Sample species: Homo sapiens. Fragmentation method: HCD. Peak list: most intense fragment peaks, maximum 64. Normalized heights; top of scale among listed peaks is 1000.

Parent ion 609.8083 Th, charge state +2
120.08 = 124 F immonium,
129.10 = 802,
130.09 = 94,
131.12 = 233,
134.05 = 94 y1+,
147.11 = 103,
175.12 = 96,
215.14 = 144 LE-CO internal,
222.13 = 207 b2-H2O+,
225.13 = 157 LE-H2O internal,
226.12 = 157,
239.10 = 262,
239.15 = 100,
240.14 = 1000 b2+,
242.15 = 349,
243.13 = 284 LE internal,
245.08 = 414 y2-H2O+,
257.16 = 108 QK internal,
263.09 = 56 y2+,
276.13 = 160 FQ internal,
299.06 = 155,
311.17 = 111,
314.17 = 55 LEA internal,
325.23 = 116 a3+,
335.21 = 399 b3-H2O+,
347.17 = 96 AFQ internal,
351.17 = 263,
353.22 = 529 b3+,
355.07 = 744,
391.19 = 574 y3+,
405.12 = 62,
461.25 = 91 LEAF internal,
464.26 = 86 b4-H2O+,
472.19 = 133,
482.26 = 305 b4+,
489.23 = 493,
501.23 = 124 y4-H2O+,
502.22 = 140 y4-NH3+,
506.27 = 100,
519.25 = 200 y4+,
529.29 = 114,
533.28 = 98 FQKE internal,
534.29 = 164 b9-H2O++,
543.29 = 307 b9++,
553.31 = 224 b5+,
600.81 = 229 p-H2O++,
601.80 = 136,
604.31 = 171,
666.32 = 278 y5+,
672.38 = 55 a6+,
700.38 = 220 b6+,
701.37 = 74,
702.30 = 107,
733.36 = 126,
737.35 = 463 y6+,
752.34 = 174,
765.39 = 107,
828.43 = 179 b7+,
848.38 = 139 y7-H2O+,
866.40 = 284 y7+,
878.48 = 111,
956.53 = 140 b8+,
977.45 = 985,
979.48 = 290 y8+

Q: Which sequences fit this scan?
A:
1. (-17.03)-QKLEAFQKED (prob. 0.99)